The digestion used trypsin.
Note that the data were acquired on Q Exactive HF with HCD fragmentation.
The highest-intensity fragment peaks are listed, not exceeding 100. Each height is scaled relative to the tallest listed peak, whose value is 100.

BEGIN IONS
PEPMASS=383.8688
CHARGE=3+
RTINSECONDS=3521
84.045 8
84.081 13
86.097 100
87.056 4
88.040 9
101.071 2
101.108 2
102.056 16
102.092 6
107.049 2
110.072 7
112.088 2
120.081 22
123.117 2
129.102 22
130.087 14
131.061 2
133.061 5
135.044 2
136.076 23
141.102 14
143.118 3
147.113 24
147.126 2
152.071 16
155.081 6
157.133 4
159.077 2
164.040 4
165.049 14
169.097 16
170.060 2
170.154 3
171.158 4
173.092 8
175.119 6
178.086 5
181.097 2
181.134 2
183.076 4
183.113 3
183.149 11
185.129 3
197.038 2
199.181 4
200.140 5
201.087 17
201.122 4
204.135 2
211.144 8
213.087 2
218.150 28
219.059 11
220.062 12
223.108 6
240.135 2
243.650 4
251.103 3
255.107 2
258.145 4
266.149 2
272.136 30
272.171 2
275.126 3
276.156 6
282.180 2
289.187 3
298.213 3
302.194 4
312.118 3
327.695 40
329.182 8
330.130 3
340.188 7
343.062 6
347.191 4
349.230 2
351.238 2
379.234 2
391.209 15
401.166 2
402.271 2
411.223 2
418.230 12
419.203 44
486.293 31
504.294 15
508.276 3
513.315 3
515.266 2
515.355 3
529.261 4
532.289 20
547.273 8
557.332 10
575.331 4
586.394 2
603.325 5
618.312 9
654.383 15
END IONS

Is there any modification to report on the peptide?
No.

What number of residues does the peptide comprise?
Peptide length = 10 residues.

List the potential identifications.
RDFLAEAEAK
P(correct): 99%

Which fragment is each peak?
[(86.097, "imm. L/I"), (419.203, "b3"), (272.136, "b2"), (218.150, "y2"), (147.113, "y1"), (129.102, "y1-18"), (120.081, "imm. F"), (532.289, "b4"), (201.087, "int. AE"), (102.056, "imm. E"), (391.209, "a3"), (504.294, "a4"), (130.087, "y1-17"), (84.081, "imm. K-17"), (418.230, "y4"), (88.040, "imm. D"), (618.312, "y6"), (547.273, "y5"), (329.182, "y3-18"), (84.045, "imm. E-18"), (173.092, "int. AE-28"), (603.325, "b5"), (200.140, "y2-18"), (201.122, "y2-17"), (183.076, "int. AE-18"), (529.261, "y5-18"), (575.331, "a5"), (157.133, "int. LA-28"), (347.191, "y3"), (330.130, "int. EAE"), (185.129, "int. LA"), (312.118, "int. EAE-18"), (112.088, "imm. R-17"), (101.108, "imm. K"), (255.107, "b2-17"), (401.166, "int. AEAE"), (515.266, "b4-17")]

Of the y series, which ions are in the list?
y1, y2, y3, y4, y5 and y6.